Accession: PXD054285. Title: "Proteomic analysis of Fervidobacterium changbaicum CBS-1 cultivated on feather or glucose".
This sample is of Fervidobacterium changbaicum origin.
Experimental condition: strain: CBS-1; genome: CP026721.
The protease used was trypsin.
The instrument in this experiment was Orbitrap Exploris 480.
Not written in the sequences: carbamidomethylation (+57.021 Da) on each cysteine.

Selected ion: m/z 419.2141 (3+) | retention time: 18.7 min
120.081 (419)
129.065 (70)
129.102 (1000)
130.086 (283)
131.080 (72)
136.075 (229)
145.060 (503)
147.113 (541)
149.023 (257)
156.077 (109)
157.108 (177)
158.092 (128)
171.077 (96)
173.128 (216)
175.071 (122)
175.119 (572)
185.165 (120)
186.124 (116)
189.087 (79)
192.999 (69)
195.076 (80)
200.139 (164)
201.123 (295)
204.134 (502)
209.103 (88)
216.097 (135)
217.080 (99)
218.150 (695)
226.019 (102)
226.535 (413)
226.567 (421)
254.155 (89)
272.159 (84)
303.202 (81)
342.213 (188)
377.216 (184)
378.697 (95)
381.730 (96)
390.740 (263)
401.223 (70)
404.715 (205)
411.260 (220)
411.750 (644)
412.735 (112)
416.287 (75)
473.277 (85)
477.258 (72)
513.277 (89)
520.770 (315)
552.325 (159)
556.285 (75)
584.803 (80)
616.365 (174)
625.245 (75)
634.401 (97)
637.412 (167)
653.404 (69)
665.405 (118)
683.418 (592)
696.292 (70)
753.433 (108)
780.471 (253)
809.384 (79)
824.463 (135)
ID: SGASEAHAELVGK
Estimated probability: 99%
Mods: none
Monoisotopic mass: 1254.6204 Da
Precursor mass error: +0.0 ppm
Bonds covered: 11 of 12
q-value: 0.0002
Source protein: M18 family aminopeptidase (CBS1_02125, A0ABX5QQN0)
Position in protein: 360-372
Order not fixed by the main ion series: A8-E9
Annotated peaks: y(1)-H2O (129.102) | y(1) (147.113) | b(2) (145.060) | y(2) (204.134) | y(10)++ (520.770) | y(1)-NH3 (130.086) | y(7)++ (377.216) | y(6) (616.365) | y(8) (824.463) | b(3) (216.097) | y(2)-H2O (186.124) | y(8)++ (412.735) | y(7) (753.433) | y(3) (303.202) | y(12)++ (584.803) | y(11)++ (556.285) | y(4) (416.287) | y(9)++ (477.258)